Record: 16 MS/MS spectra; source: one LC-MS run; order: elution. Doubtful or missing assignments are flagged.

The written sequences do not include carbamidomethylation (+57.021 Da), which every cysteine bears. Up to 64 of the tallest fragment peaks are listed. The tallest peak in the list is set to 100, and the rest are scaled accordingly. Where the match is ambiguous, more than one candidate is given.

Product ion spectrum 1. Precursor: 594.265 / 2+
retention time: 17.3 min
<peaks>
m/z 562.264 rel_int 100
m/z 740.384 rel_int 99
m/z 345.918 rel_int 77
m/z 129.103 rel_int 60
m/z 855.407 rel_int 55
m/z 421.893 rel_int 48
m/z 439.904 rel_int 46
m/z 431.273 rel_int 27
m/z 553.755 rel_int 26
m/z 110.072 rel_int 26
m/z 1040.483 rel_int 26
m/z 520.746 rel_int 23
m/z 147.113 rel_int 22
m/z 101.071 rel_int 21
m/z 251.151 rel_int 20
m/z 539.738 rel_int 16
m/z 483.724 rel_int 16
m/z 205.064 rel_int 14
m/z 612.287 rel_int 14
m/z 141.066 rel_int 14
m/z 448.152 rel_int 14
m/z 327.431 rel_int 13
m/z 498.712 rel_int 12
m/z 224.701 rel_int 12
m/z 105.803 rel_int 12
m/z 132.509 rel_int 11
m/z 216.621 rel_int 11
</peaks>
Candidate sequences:
1. M[Oxidation]GQDGHDRGAK, 0.99
Peak identities:
101.071 → imm(Q)
110.072 → imm(H)
129.103 → y1-18
141.066 → b2-64
147.113 → y1
205.064 → b2
431.273 → y4
448.152 → b4
483.724 → y9-17^2
520.746 → y10^2
562.264 → p-64^2
740.384 → y7
855.407 → y8
1040.483 → y10

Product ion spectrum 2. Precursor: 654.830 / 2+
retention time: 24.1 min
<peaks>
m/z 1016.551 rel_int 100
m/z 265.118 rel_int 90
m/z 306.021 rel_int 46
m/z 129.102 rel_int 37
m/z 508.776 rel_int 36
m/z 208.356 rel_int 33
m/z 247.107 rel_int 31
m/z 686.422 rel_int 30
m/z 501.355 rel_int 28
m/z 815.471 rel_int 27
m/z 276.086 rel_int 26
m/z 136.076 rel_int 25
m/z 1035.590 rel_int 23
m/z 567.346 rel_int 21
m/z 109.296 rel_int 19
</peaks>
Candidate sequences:
1. EYSNENAVVKR, 0.90
Peak identities:
136.076 → imm(Y)
265.118 → a2
501.355 → y4
508.776 → y9^2
686.422 → y6
815.471 → y7
1016.551 → y9

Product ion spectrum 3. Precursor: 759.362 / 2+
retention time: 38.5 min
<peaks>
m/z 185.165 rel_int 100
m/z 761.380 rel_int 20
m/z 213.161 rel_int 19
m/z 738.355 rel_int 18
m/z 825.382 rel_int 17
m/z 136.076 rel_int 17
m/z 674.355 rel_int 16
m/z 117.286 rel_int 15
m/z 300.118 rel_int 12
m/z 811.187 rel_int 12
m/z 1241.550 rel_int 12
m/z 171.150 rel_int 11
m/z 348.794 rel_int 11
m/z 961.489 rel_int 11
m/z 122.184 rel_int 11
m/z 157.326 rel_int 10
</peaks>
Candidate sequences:
1. LVTDTYSPVM[Oxidation]M[Oxidation]TK, 0.90
Peak identities:
136.076 → imm(Y)
185.165 → a2
213.161 → b2
674.355 → y6-64
738.355 → y6
825.382 → y7

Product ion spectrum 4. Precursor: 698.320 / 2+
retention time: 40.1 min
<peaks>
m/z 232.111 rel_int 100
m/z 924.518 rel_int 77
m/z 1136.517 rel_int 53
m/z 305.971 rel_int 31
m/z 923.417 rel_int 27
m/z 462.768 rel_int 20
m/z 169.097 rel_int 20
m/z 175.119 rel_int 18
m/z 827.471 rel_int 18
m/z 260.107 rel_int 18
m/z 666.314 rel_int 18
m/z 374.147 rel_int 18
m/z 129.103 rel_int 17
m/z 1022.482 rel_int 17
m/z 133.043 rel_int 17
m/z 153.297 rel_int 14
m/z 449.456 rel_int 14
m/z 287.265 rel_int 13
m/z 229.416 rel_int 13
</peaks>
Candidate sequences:
1. CVNVQEFEQSR, 0.99
Peak identities:
133.043 → a1
175.119 → y1
232.111 → a2
260.107 → b2
374.147 → b3
666.314 → y5
923.417 → y7
1022.482 → y8
1136.517 → y9

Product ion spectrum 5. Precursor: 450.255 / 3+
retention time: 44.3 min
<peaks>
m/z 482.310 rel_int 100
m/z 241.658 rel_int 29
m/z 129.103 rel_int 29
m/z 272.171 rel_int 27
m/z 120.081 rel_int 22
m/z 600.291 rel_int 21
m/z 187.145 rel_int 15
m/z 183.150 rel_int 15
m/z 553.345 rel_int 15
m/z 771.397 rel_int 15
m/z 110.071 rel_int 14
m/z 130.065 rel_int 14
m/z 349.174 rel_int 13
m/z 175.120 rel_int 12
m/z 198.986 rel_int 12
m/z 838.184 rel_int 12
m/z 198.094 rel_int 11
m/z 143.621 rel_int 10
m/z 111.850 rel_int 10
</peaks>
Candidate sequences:
1. ADRWAPVAPLPR, 0.99
Peak identities:
175.120 → y1
241.658 → y4^2
272.171 → y2
349.174 → b6^2
482.310 → y4
553.345 → y5
600.291 → b5

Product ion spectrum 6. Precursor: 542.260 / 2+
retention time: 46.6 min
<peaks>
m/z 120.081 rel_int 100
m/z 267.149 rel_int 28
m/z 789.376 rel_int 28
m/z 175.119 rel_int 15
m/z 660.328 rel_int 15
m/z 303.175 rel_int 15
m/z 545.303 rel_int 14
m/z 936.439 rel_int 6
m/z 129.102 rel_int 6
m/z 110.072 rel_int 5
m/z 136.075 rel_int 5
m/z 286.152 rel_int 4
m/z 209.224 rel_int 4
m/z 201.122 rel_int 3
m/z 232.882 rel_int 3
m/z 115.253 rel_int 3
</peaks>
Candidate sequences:
1. FFEDLEQR, 0.99
Peak identities:
120.081 → imm(F)
175.119 → y1
267.149 → a2
286.152 → y2-17
303.175 → y2
545.303 → y4
660.328 → y5
789.376 → y6
936.439 → y7

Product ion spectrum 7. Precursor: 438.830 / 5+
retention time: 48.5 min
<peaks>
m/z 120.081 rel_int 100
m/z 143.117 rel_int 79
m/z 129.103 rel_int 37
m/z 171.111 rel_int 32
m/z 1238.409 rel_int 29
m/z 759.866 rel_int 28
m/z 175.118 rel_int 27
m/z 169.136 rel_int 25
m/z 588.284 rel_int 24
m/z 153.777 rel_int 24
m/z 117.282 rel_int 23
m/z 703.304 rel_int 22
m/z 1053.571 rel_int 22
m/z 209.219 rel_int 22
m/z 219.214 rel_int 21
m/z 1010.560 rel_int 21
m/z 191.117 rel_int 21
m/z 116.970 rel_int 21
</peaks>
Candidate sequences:
1. AVAFSPVTELKKDTDFEHR, 0.90
Peak identities:
120.081 → imm(F)
143.117 → a2
171.111 → b2
175.118 → y1
588.284 → y4
703.304 → y5
759.866 → y12^2

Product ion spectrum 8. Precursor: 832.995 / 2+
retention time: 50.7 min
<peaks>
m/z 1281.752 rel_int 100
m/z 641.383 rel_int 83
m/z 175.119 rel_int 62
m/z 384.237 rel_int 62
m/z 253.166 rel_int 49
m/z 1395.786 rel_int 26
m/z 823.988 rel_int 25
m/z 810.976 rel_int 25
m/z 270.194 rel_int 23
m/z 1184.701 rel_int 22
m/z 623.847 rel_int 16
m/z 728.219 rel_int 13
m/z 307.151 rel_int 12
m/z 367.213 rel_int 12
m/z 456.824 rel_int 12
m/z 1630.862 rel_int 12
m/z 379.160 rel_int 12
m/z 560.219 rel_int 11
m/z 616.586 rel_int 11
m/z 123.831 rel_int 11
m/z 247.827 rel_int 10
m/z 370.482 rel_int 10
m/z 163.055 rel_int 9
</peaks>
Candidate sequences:
1. LRNPPVNAISTTLLR, 0.90
Peak identities:
175.119 → y1
253.166 → b2-17
270.194 → b2
367.213 → b3-17
384.237 → b3
623.847 → b12-18^2
641.383 → y12^2
823.988 → p-18^2
1184.701 → y11
1281.752 → y12
1395.786 → y13

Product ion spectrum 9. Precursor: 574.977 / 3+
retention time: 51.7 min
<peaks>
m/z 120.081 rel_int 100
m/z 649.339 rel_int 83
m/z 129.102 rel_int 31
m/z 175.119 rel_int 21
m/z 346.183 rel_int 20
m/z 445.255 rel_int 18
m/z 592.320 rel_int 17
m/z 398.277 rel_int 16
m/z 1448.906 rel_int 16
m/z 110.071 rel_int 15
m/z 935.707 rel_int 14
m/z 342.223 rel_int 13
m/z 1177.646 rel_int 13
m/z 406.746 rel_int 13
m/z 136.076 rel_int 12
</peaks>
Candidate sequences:
1. KIGVVVGNCFGFVGNR, 0.90
Peak identities:
120.081 → imm(F)
175.119 → y1
346.183 → y3
398.277 → b4
445.255 → y4
592.320 → y5
649.339 → y6

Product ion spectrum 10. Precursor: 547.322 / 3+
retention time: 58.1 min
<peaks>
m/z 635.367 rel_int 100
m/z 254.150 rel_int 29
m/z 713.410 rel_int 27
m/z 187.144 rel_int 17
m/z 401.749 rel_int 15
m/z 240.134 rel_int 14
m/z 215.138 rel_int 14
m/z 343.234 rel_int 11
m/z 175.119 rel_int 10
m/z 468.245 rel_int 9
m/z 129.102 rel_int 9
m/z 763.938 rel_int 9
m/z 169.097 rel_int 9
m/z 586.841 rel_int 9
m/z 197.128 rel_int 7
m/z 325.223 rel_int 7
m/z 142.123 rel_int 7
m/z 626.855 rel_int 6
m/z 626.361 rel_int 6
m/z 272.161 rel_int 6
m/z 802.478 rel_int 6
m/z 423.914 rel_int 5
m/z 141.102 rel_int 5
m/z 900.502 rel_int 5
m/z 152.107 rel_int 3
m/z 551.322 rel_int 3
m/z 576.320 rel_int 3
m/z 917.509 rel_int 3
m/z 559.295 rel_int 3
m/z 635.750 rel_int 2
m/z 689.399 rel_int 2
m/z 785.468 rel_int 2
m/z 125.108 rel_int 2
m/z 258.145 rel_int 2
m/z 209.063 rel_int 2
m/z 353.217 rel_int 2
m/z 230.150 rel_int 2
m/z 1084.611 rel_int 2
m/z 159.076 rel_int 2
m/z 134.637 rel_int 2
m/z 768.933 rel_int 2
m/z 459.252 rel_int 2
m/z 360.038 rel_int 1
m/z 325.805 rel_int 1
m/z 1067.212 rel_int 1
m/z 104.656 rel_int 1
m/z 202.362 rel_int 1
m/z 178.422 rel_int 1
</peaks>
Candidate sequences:
1. LTGVPAALDLITSGRR, 0.99
Peak identities:
141.102 → int(PA-28)
159.076 → int(TG)
169.097 → int(PA)
175.119 → y1
187.144 → a2
197.128 → b2-18
215.138 → b2
240.134 → int(PAA)
254.150 → b3-18
258.145 → int(TGV)
272.161 → b3
353.217 → b4-18
401.749 → y7^2
468.245 → int(PAALD)
551.322 → y10^2
559.295 → y5-17
576.320 → y5
586.841 → y11^2
626.361 → y12-18^2
626.855 → y12-17^2
635.367 → y12^2
689.399 → y6
713.410 → y14^2
763.938 → y15^2
785.468 → y7-17
802.478 → y7
917.509 → y8
1084.611 → y10-17

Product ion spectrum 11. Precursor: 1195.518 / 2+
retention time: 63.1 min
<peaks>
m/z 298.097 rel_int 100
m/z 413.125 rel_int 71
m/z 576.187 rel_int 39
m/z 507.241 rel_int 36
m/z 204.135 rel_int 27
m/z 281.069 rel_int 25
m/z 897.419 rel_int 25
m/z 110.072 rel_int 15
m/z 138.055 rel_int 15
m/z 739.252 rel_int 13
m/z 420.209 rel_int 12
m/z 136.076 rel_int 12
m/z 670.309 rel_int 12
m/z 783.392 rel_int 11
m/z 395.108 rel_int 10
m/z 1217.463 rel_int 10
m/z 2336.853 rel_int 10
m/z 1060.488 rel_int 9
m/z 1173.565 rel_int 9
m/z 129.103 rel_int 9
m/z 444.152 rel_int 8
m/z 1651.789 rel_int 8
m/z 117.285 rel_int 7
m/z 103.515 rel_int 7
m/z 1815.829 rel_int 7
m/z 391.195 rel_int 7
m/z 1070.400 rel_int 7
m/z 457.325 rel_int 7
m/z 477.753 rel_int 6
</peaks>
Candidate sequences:
1. CHDYYTTEFLYNLYSSEGK, 0.99
Peak identities:
110.072 → imm(H)
129.103 → y1-18
136.076 → imm(Y)
204.135 → y2
298.097 → b2
395.108 → b3-18
413.125 → b3
420.209 → y4
507.241 → y5
576.187 → b4
670.309 → y6
739.252 → b5
783.392 → y7
1060.488 → y9
1070.400 → b8
1173.565 → y10
1217.463 → b9
1651.789 → y14

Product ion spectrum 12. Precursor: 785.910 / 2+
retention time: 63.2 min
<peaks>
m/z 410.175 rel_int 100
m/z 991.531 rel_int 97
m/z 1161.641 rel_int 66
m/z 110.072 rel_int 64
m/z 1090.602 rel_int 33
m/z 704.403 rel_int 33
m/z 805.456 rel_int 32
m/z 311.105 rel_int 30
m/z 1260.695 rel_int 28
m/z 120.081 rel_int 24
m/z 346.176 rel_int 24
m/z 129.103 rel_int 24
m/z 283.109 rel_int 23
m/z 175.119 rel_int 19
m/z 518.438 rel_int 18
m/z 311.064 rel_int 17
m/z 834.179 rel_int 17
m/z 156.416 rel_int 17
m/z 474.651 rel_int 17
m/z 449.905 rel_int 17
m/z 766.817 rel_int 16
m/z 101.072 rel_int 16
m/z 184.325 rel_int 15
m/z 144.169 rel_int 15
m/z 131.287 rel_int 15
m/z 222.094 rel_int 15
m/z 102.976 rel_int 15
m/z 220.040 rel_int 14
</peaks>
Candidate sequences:
1. M[Oxidation]YVAVWTPYGVLR, 0.99
Peak identities:
175.119 → y1
283.109 → a2
311.105 → b2
346.176 → b3-64
410.175 → b3
704.403 → y6
805.456 → y7
991.531 → y8
1090.602 → y9
1161.641 → y10
1260.695 → y11

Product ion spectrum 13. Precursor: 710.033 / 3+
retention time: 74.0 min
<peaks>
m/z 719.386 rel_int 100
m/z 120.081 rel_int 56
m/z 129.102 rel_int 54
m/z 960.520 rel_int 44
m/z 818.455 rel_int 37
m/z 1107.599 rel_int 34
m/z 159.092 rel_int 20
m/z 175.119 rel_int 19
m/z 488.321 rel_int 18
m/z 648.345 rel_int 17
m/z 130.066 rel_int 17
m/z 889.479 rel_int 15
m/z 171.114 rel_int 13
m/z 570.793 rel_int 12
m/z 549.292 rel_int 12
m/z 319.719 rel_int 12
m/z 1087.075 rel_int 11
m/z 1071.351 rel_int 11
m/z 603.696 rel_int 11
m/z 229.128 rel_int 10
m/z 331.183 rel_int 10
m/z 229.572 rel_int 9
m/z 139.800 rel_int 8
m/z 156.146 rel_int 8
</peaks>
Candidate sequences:
1. VKYGQCWVFAAVACTVLR, 0.90
Peak identities:
120.081 → imm(F)
159.092 → imm(W)
171.114 → int(AV)
175.119 → y1
488.321 → y4
648.345 → y5
719.386 → y6
818.455 → y7
889.479 → y8
960.520 → y9
1107.599 → y10

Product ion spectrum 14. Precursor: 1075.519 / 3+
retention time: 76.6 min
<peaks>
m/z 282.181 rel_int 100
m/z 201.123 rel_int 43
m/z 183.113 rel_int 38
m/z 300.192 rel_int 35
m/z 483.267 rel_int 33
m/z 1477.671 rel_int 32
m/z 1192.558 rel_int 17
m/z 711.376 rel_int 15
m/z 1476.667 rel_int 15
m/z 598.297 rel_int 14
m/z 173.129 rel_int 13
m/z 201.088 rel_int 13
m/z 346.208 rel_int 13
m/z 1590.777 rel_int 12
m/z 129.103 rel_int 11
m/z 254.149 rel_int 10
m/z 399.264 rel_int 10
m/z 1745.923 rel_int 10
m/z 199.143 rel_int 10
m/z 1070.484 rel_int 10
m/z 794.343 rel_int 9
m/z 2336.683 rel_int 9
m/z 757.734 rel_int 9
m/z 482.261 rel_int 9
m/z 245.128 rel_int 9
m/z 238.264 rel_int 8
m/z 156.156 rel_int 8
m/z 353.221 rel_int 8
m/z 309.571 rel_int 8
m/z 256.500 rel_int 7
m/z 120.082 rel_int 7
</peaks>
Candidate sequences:
1. VTVVAEENPFSMAM[Oxidation]LLSEECFILDHGAAK, 0.45
2. VTVVAEENPFSM[Oxidation]AMLLSEECFILDHGAAK, 0.40
Positional isomers that this scan does not fully resolve.
Peak identities for the first candidate:
120.082 → imm(F)
129.103 → y1-18
173.129 → a2
183.113 → b2-18
199.143 → int(VV)
201.088 → int(AE)
201.123 → b2
245.128 → int(PF)
282.181 → b3-18
300.192 → b3
346.208 → y4
399.264 → b4
483.267 → y5
598.297 → y6
711.376 → y7
1476.667 → y13

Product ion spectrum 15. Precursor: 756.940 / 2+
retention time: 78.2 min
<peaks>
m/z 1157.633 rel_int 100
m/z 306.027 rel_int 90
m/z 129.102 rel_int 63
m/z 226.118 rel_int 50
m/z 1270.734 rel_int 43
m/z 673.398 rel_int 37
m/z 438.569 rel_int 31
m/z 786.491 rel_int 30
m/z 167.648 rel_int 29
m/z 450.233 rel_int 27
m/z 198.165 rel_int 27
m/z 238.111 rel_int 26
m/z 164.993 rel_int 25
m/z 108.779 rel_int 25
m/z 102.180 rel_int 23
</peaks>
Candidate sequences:
1. NKIEELLASLLNR, 0.90
Peak identities:
226.118 → b2-17
673.398 → y6
786.491 → y7
1157.633 → y10
1270.734 → y11

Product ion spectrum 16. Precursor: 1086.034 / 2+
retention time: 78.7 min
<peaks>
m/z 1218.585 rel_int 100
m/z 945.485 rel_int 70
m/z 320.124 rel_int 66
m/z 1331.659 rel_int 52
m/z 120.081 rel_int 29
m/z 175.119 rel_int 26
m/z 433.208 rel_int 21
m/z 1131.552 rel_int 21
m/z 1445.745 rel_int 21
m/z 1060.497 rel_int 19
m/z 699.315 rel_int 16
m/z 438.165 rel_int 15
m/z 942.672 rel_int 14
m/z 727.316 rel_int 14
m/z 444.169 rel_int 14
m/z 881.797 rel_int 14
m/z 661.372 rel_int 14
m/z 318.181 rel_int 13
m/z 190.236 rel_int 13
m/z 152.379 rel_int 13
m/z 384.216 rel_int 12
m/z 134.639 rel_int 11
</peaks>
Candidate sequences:
1. DGFLMYLLSADGSAFSLAHR, 0.90
Peak identities:
120.081 → imm(F)
175.119 → y1
318.181 → int(GFL)
320.124 → b3
433.208 → b4
699.315 → a6
727.316 → b6
945.485 → y9
1131.552 → y11
1218.585 → y12
1331.659 → y13

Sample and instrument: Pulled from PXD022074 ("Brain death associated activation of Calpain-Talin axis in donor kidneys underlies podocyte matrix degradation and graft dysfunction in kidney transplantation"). The sample was sourced from Homo sapiens. Sample conditions: run type: fraction series; material: kidney cortex biopsy, pooled; fraction: gel slice 09. Digest: trypsin. Source instrument: Q Exactive HF.